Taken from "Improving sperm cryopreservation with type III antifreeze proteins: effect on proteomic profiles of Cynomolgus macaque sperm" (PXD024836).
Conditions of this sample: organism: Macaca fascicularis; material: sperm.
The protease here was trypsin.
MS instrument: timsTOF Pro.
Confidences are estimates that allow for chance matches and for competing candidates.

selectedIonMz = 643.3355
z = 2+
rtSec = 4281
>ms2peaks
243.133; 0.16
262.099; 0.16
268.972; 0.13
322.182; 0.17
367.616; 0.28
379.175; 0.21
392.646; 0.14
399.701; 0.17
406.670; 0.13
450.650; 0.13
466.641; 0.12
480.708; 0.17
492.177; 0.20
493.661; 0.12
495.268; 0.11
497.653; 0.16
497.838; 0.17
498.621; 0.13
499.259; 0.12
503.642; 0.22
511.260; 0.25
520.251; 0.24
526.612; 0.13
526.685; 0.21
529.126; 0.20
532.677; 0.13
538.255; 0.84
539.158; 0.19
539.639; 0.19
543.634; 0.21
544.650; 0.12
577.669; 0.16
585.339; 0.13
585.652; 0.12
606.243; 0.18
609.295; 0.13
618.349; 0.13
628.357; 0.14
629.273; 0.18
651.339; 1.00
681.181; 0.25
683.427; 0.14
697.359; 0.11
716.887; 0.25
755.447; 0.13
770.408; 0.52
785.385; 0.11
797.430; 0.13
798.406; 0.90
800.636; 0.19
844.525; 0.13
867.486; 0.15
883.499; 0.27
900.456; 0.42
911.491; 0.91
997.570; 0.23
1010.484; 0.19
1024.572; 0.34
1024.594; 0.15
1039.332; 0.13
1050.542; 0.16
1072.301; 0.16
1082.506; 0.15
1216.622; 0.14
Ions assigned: 651.339 is b6 | 911.491 is b8 | 798.406 is b7 | 538.255 is b5 | 770.408 is a7 | 1024.572 is b9 | 883.499 is a8 | 520.251 is b5-18 | 322.182 is int(HAI) | 262.099 is y2
Putative peptide: DLTHAIFILEN
Estimated probability: 98%
Also possible: none
PTMs: none
Molecular formula: C59H92N14O18
Calculated monoisotopic mass: 1284.6714 Da
Mass error: -11.6 ppm
Precursor neutral mass: 1284.656 Da